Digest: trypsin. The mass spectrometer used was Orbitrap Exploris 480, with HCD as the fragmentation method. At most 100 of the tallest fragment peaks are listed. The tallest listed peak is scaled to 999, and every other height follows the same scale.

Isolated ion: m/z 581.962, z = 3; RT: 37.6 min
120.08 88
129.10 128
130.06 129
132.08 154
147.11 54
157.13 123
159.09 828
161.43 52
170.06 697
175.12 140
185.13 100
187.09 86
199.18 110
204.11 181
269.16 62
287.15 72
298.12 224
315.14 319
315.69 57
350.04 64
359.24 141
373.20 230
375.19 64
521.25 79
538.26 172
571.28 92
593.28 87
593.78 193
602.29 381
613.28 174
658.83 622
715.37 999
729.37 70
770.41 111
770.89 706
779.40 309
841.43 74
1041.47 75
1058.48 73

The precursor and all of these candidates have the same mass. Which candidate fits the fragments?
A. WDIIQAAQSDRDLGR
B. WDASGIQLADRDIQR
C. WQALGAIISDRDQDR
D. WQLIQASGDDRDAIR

D

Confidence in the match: confident, 99%
Fragment ions: 715.37 [y13 2+], 159.09 [immonium W], 770.89 [y14-NH3 2+], 658.83 [y12 2+], 602.29 [y11 2+], 315.14 [b2], 779.40 [y14 2+], 373.20 [y6 2+], 298.12 [b2-NH3], 593.78 [y11-NH3 2+], 538.26 [y10 2+], 359.24 [y3], 175.12 [y1], 157.13 [internal-AI-CO], 770.41 [y14-H2O 2+], 185.13 [internal-AI], 593.28 [y11-H2O 2+], 1058.48 [y10-NH3], 287.15 [a2], 315.69 [y5 2+]